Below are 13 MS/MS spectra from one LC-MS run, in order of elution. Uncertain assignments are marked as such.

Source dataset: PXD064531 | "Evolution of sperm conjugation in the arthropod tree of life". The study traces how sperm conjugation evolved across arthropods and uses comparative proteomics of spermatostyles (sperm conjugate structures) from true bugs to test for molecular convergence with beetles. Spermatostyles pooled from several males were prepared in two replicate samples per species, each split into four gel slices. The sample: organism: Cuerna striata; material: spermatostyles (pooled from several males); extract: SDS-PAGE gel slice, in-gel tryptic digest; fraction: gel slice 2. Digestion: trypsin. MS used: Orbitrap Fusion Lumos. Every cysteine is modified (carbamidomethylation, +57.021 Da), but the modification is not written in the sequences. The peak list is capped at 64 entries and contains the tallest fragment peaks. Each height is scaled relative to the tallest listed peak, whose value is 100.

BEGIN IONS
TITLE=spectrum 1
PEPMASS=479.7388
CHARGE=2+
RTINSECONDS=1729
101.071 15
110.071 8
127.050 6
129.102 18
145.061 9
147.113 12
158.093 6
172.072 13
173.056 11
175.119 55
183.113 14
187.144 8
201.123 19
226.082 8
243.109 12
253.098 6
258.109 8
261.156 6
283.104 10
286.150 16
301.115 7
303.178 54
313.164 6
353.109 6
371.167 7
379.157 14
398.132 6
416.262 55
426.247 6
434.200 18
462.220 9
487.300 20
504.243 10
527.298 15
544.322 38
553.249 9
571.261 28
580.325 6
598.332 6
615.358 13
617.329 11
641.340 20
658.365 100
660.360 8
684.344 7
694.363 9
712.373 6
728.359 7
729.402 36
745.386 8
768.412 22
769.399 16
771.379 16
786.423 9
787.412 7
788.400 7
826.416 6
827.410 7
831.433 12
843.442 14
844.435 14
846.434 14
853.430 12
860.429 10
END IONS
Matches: {"N(deam)GQNQIQR": "98%"}
Modified residues: deamidation on N1; Monoisotopic mass: 957.4628 Da; Mass error: +0.3 ppm; Intensity explained: 50%; Cleavages seen: 7 of 7; Observed mass: 957.463 Da; Residues whose order the peaks leave open: none
Fragment matches:
175.12,y1
303.18,y2
416.26,y3
544.32,y4
658.37,y5
786.42,y6
843.44,y7
173.06,b2
301.12,b3
158.09,y1-17
286.15,y2-17
527.30,y4-17
641.34,y5-17
769.40,y6-17
826.42,y7-17
283.10,b3-18
398.13,b4-17
145.06,a2
243.11,internal QN
371.17,internal QNQ
101.07,imm. Q

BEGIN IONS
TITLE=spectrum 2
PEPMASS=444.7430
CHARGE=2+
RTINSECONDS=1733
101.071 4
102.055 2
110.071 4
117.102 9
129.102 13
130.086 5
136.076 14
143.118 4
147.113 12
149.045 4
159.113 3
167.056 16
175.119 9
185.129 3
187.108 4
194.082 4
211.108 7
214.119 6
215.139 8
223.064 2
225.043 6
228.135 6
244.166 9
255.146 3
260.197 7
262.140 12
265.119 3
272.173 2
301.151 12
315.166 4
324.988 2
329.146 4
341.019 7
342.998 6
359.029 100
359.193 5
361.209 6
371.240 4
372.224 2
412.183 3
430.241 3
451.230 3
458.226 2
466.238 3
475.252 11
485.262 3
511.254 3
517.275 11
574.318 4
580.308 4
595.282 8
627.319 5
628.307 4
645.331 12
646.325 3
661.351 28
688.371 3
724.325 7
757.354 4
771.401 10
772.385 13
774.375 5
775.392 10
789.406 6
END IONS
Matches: {"VQSVNVDK": "99%"}
Modified residues: none; Monoisotopic mass: 887.4712 Da; Mass error: +0.2 ppm; Intensity explained: 32%; Cleavages seen: 7 of 7; Observed mass: 887.471 Da; Termini: one end was not made by the enzyme; Residues whose order the peaks leave open: none
Fragment matches:
147.11,y1
262.14,y2
361.21,y3
475.25,y4
574.32,y5
661.35,y6
789.41,y7
228.14,b2
315.17,b3
129.10,y1-18
130.09,y1-17
458.23,y4-17
771.40,y7-18
772.39,y7-17
211.11,b2-17
511.25,b5-17
301.15,internal SVN
329.15,internal NVD
101.07,imm. Q

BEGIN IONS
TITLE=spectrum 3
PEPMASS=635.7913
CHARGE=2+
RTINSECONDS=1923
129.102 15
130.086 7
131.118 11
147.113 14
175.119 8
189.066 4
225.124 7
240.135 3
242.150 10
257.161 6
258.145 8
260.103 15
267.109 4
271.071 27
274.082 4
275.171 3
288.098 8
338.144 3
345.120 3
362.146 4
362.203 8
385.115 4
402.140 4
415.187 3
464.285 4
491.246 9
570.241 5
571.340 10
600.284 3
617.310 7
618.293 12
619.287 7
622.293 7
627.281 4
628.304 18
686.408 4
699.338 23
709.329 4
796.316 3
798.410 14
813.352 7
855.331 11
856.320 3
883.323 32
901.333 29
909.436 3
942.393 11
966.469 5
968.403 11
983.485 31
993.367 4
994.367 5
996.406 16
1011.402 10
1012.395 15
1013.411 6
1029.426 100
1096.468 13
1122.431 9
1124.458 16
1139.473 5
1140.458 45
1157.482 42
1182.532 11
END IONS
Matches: {"IQSENCELQK and a sodium ion in place of a proton (+21.982 Da), position not fixed by the fragments": "90%"}
Observed mass: 1269.568 Da
Fragment matches:
147.11,y1
275.17,y2
813.35,y6
942.39,y7
1029.43,y8
1157.48,y9
242.15,b2
883.32,b7
996.41,b8
1124.46,b9
129.10,y1-18
130.09,y1-17
257.16,y2-18
258.15,y2-17
796.32,y6-17
1012.40,y8-17
1139.47,y9-18
1140.46,y9-17
570.24,y9-18(2+)
225.12,b2-17
855.33,a7
968.40,a8
1096.47,a9
627.28,prec-17(2+)

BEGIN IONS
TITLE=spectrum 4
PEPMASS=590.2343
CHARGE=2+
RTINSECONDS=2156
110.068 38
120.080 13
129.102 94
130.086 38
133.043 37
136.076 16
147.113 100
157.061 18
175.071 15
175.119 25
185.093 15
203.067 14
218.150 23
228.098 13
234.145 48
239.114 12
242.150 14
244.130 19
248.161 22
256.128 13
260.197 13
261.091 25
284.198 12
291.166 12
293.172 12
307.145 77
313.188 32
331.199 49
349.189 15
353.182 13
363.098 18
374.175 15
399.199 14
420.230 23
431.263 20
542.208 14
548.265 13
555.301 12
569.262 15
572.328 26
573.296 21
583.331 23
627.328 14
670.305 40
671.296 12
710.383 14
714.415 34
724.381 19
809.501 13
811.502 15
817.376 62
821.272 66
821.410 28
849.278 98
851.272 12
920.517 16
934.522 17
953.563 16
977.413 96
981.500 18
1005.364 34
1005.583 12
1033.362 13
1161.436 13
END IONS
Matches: {"SDCFTSEPSK + a sodium ion in place of a proton (+21.982 Da) (site open)": "90%"}
Observed mass: 1178.454 Da
Fragment matches:
147.11,y1
234.15,y2
331.20,y3
569.26,y5
670.31,y6
817.38,y7
977.41,y8
203.07,b2
363.10,b3
849.28,b7
1033.36,b9
129.10,y1-18
130.09,y1-17
313.19,y3-18
175.07,a2
821.27,a7
1005.36,a9
120.08,imm. F
133.04,imm. C(cam)

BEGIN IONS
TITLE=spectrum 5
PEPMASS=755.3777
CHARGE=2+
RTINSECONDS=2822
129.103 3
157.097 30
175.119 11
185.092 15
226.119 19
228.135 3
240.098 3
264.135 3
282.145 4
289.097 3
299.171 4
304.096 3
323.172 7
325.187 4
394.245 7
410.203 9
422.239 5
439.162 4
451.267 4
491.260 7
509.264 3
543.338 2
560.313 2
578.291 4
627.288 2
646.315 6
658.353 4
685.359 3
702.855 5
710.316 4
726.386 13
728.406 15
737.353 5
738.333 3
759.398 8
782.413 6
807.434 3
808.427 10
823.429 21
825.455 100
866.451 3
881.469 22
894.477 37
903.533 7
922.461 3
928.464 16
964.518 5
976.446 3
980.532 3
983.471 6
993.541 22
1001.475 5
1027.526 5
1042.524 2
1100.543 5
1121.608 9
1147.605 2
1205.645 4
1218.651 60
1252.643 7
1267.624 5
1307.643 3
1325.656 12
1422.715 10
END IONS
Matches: {"SPPQVCP(ox)PASQVAR": "85%"}
Modified residues: oxidation on P7; Monoisotopic mass: 1508.7406 Da; Mass error: +0.2 ppm; Intensity explained: 30%; Cleavages seen: 8 of 13; Observed mass: 1508.741 Da; Residues whose order the peaks leave open: C6-P7, P8-A9, S10-A13
Fragment matches:
175.12,y1
560.31,y5
728.41,y7
1001.48,y9
1100.54,y10
1325.66,y12
1422.72,y13
185.09,b2
282.15,b3
410.20,b4
509.26,b5
823.43,y8-18
983.47,y9-18
1307.64,y12-18
702.86,y13-18(2+)
264.14,b3-18
491.26,b5-18
157.10,a2
299.17,internal QVA
323.17,internal PPQ
325.19,internal PQV
422.24,internal PPQV

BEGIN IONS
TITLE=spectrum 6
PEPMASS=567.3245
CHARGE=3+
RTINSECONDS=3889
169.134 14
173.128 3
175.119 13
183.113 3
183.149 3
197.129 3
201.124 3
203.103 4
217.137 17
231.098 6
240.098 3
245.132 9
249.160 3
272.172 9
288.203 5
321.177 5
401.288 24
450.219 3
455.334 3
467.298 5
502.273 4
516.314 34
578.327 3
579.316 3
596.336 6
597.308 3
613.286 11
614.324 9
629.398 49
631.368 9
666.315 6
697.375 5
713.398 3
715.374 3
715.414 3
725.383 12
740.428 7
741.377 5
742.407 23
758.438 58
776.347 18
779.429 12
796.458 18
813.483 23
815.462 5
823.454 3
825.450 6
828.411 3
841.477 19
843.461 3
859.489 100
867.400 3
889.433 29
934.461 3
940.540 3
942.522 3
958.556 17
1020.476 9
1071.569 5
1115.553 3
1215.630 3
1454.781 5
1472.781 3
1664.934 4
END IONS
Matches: {"KVKQ(deam)EQVTELDLLR": "40%", "KVKQEQ(deam)VTELDLLR": "35%"}
Too few site-determining ions to place the modification firmly.
Observed mass: 1698.952 Da
Fragment matches under the best match:
175.12,y1
288.20,y2
401.29,y3
516.31,y4
629.40,y5
758.44,y6
859.49,y7
958.56,y8
1472.78,y12
742.41,b6
841.48,b7
942.52,b8
1071.57,b9
740.43,y6-18
940.54,y8-18
1454.78,y12-18
467.30,b4-18
596.34,b5-18
725.38,b6-17
813.48,a7
173.13,internal VT-28
183.11,internal VT-18
201.12,internal VT
203.10,internal TE-28
231.10,internal TE

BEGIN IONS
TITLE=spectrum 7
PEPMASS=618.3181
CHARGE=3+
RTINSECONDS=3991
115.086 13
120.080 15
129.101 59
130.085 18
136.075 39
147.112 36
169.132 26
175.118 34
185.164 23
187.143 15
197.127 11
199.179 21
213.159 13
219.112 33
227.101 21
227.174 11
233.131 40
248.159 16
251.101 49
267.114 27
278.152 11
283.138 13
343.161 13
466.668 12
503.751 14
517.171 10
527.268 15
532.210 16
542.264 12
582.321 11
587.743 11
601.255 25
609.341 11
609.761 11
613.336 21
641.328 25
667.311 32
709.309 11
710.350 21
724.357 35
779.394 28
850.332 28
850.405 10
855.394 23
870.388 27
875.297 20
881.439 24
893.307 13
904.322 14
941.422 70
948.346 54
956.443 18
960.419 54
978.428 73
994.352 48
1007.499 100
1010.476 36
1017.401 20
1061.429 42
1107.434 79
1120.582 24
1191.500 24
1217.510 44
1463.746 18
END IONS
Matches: {"M(ox)IN(deam)GKPEYTGAVDVLTK": "35%"}
Observed mass: 1851.932 Da
Fragment matches:
147.11,y1
248.16,y2
129.10,y1-18
130.09,y1-17
197.13,b2-64
233.13,a2
136.08,imm. Y

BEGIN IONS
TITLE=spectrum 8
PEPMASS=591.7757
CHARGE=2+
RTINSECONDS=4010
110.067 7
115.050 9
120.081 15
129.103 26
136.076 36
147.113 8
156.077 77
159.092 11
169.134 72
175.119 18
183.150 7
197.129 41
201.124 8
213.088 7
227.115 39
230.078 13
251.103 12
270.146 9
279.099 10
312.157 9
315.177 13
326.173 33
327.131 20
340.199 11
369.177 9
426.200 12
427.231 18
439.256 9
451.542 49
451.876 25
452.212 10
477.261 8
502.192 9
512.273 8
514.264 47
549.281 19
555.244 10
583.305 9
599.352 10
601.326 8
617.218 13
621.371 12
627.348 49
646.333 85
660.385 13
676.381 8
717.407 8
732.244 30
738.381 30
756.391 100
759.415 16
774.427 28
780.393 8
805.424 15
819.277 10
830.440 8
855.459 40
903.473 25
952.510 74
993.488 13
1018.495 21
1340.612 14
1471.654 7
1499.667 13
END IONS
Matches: {"GMGMEATVMVR as its M+1 isotope": "60%"}
Observed mass: 1181.537 Da (M+1 peak)
Fragment matches:
175.12,y1
676.38,y6
805.42,y7
993.49,y9

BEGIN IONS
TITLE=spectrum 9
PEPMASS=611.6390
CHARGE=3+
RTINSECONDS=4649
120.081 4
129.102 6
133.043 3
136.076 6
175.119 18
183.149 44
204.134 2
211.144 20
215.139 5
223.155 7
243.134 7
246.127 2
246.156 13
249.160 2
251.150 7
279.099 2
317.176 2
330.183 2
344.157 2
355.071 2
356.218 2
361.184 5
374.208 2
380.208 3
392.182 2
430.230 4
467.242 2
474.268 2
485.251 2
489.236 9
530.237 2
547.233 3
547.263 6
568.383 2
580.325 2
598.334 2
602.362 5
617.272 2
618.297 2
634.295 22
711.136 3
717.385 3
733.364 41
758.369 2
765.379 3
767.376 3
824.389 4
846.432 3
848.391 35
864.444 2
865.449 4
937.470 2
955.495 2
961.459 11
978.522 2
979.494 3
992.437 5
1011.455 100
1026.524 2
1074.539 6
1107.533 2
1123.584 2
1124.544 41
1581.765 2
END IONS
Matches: {"HLFSLCLDEDKIDAR as its M+1 isotope": "99%"}
Modified residues: only the fixed ones; Monoisotopic mass: 1830.8934 Da; Intensity explained: 20%; Cleavages seen: 12 of 14; Observed mass: 1831.895 Da (M+1 peak); Residues whose order the peaks leave open: H1-L2, F3-S4
Fragment matches:
175.12,y1
246.16,y2
361.18,y3
474.27,y4
602.36,y5
717.39,y6
846.43,y7
961.46,y8
1074.54,y9
1581.77,y13
251.15,b2
485.25,b4
598.33,b5
758.37,b6
344.16,y3-17
380.21,b3-18
467.24,b4-18
580.33,b5-18
223.16,a2
120.08,imm. F
133.04,imm. C(cam)

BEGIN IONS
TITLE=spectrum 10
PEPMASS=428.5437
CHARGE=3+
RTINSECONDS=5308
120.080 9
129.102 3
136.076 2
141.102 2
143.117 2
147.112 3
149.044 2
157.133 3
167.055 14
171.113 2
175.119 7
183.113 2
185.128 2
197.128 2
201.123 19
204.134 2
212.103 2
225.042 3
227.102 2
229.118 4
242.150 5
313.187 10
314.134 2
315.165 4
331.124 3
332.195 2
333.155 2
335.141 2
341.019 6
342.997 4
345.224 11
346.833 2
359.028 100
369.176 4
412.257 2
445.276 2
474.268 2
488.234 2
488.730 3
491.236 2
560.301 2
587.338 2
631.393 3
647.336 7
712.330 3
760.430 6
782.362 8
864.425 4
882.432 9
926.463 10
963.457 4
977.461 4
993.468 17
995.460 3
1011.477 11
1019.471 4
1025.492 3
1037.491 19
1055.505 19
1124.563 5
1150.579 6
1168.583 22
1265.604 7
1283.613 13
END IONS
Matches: {"DLEITSIEGLR with a calcium ion in place of two protons (+37.947 Da); the site is not settled": "90%"}
Observed mass: 1282.609 Da
Fragment matches:
175.12,y1
345.22,y3
712.33,y6
926.46,y8
1055.51,y9
1168.58,y10
229.12,b2
1037.49,y9-18
1150.58,y10-18
201.12,a2
1283.61,prec

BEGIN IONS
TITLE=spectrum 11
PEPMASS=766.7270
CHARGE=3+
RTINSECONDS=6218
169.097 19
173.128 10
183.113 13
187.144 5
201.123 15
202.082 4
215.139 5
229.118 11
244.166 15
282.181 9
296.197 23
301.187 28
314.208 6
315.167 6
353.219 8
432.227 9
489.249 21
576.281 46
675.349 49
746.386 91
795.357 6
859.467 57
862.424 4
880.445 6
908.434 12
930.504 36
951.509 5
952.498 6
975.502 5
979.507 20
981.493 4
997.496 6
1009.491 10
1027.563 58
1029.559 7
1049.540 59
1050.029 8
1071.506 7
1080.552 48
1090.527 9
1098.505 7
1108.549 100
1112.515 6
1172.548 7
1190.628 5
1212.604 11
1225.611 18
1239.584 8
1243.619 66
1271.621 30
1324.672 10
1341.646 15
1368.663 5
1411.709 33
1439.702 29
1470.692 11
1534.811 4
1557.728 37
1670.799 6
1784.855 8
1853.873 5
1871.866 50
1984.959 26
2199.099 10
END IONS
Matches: {"VTLLSNLSEEYPAIAVSGMGPK with a sodium ion in place of a proton (+21.982 Da); the site is not settled": "90%"}
Observed mass: 2297.159 Da
Fragment matches:
244.17,y2
301.19,y3
432.23,y4
489.25,y5
576.28,y6
675.35,y7
746.39,y8
859.47,y9
930.50,y10
1027.56,y11
1190.63,y12
1470.69,y14
1557.73,y15
1670.80,y16
1784.86,y17
1871.87,y18
1984.96,y19
1049.54,y20(2+)
2199.10,y21
201.12,b2
314.21,b3
979.51,b9
1108.55,b10
1271.62,b11
1368.66,b12
1439.70,b13
1853.87,y18-18
183.11,b2-18
296.20,b3-18
1090.53,b10-18
173.13,a2
951.51,a9
1080.55,a10
1243.62,a11
1411.71,a13
169.10,internal PA
187.14,internal TL-28
202.08,internal SN
215.14,internal TL
282.18,internal PAI
315.17,internal LSN
353.22,internal PAIA

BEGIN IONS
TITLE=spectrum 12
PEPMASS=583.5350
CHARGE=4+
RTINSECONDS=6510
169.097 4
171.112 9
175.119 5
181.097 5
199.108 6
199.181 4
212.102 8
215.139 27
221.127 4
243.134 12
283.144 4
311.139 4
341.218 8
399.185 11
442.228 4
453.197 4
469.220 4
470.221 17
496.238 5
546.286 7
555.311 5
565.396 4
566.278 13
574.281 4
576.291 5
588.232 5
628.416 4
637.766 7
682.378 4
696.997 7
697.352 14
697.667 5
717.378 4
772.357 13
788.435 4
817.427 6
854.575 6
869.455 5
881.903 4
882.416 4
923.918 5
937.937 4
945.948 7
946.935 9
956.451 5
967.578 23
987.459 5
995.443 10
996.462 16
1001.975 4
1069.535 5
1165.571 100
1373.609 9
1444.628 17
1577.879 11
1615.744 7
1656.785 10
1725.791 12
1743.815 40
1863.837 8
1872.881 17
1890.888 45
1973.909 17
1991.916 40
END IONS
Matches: {"LEPTFSLVAVVGLGDNNAGYEK and a calcium ion in place of two protons (+37.947 Da), position not fixed by the fragments": "90%"}
Observed mass: 2330.111 Da
Fragment matches:
496.24,y4
588.23,y11(2+)
637.77,y12(2+)
1373.61,y13
1444.63,y14
772.36,y15(2+)
1656.79,y16
1743.82,y17
1890.89,y18
945.95,y18(2+)
1991.92,y19
996.46,y19(2+)
243.13,b2
1725.79,y17-18
1872.88,y18-18
1973.91,y19-18
987.46,y19-18(2+)
215.14,a2
171.11,internal VA
181.10,internal PT-18
199.11,internal PT
546.29,internal PTFSL

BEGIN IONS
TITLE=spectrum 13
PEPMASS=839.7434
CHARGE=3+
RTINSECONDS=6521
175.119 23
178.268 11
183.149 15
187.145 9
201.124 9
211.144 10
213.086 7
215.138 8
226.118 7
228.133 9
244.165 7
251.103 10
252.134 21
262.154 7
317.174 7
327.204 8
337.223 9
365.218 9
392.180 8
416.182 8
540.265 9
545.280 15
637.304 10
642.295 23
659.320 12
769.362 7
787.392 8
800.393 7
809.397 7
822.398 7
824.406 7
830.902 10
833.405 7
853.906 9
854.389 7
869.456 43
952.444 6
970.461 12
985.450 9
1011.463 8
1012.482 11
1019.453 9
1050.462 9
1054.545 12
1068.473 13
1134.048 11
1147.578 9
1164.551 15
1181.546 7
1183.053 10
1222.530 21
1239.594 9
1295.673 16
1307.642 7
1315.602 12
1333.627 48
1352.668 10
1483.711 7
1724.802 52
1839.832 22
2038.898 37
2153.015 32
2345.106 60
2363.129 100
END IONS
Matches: {"GPPILAEDYLDIQGQPINPWSR, carrying a potassium ion in place of a proton (+37.956 Da) at an undetermined site": "90%"}
Observed mass: 2516.208 Da
Fragment matches:
175.12,y1
262.15,y2
545.28,y4
659.32,y5
869.46,y7
1054.55,y9
1295.67,y11
1724.80,y14
1839.83,y15
2153.02,y18
2363.13,y20
252.13,b3
365.22,b4
1222.53,b11
642.30,y5-17
853.91,y14-18(2+)
854.39,y14-17(2+)
1011.46,y17-18(2+)
1068.47,y18-17(2+)
2345.11,y20-18
337.22,a4
183.15,internal PI-28
211.14,internal PI
226.12,internal QP
228.13,internal IN
392.18,internal DYL